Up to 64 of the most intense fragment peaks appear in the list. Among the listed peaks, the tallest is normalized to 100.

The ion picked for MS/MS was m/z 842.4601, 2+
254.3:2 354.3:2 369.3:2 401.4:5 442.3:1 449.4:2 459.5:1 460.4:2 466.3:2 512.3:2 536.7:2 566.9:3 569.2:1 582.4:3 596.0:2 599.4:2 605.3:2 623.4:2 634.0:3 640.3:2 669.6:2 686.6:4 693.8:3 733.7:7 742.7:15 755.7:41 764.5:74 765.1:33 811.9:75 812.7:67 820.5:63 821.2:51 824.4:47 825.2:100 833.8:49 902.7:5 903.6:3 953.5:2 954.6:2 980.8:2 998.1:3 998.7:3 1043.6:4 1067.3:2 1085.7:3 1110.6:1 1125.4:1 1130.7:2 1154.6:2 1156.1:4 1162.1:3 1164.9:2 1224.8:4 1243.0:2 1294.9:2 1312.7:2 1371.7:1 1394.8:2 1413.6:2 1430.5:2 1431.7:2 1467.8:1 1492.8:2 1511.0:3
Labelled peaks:
| m/z | ion |
|---|---|
| 401.4 | y3 |
| 599.4 | y5-H2O |
| 686.6 | y6-H2O |
| 755.7 | b14^2+ or y14-H2O^2+ |
| 764.5 | y14^2+ or b7-H2O |
| 833.8 | p-H2O^2+ |
| 902.7 | y8 |
| 903.6 | y8 iso1 |
| 980.8 | b9 |
| 1154.6 | b11 |
| 1224.8 | y11-H2O |
| 1243.0 | y11 |
| 1511.0 | y14-NH3 |
Peptide matches:
* RPTSSPRPTSSELLR [0.99]
Mods: none
Explained intensity: 26%
Bond coverage: 5 of 14
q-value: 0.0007
Protein match: Protein FAM83B (FAM83B, Q5T0W9)
Residues the ladder does not order: R1-S4, S5-R7, P8-T9, L13-R15

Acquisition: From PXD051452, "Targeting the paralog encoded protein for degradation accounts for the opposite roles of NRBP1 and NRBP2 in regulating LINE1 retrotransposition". The analysed material came from Homo sapiens. Sample details: strain: MCF-7; material: cells; extract: immunoprecipitate, in-gel trypsin digest. Protease for the digest: trypsin. Fragments were measured at unit resolution, so match them within 0.5 m/z.